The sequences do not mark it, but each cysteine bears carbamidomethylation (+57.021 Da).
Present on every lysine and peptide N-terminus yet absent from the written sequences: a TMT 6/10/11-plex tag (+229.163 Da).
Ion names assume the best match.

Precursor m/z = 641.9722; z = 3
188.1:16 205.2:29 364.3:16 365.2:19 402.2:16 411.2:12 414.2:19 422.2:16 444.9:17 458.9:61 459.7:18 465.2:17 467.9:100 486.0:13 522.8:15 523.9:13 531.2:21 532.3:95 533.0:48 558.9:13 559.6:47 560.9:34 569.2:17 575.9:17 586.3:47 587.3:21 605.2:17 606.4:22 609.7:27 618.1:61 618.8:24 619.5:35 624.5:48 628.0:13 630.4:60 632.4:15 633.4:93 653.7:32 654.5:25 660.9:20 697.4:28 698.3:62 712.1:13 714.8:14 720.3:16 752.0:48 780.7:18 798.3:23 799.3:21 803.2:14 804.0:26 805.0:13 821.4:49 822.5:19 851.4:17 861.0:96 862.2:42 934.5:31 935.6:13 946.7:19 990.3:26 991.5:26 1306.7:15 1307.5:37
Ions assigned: y1 (205.2) | y2 (365.2) | y3 (422.2) | y5 (618.1) | y9 (990.3) | b3 (605.2) | b4 (720.3) | b5 (821.4) | b6 (934.5) | b6++ (467.9) | b7++ (532.3) | b9++ (618.8) | b10 (1306.7) | b10++ (653.7) | b12++ (752.0) | b13++ (780.7) | b14-H2O++ (851.4) | b5 isotope (822.5) | b6 isotope (935.6)
Sequence: DFLDTIEGDAPVGCW
Estimated confidence: near certain, 99%
Other candidates: n/a
Modifications: only the fixed ones; Monoisotopic mass: 1922.8923 Da; Explained intensity: 33%; Bond coverage: 10 of 14; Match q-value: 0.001; Protein: Radial spoke head protein 9 homolog (PAPYR_6266, A0ABQ8UFW8); Termini: one end was not made by the enzyme; Residues the ladder does not order: D1-L3, G8-D9, P11-V12

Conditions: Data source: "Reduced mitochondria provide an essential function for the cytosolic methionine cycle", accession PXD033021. Sampled organism(s): Paratrimastix pyriformis. Sample conditions: material: cells; tmt channels: differential centrifugation subcellular fractions (LOPIT). Digestion enzyme: trypsin. The mass spectrometer used was Orbitrap Fusion, with CID as the fragmentation method. Expect fragment mass errors of up to 0.5 m/z.